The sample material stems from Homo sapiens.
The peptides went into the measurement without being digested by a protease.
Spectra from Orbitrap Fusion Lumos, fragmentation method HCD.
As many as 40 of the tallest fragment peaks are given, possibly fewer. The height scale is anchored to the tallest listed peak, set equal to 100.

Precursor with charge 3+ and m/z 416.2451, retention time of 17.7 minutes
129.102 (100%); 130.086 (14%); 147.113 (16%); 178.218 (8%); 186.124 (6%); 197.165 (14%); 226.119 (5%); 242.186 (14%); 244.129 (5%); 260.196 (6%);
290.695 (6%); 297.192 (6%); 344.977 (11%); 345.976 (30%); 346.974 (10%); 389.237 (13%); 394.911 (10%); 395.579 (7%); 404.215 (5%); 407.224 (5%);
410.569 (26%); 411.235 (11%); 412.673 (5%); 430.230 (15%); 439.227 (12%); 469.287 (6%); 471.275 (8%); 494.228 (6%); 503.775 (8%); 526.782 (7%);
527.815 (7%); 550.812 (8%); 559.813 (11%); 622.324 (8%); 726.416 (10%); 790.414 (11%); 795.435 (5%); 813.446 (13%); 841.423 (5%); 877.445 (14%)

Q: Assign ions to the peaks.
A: 147.113 y1, 494.228 y4, 622.324 y5, 790.414 y7, 877.445 y8, 439.227 y8^2, 559.813 y10^2, 242.186 b2, 550.812 b10^2, 129.102 y1-H2O, 130.086 y1-NH3, 430.230 y4-CH4SO, 726.416 y7-CH4SO, 813.446 y8-CH4SO, 407.224 y8-CH4SO^2, 527.815 y10-CH4SO^2, 394.911 precursor-CH4SO^3, 410.569 precursor-NH3^3, 297.192 internal PAK

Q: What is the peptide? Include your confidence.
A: KIKSPAKM[+15.9949]AEK, 0.99

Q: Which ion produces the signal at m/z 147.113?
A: The peak at m/z 147.113 is assigned to y1, which represents the last residue (K), charge 1+.

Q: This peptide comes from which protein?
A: Regulator of G-protein signaling 5 (RGS5, O15539), residues 102 to 112.

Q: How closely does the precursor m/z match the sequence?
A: Theoretical m/z = 416.2444, thus error = +1.6 ppm.

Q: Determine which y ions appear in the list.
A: y1, y4, y5, y7, y8 and y10.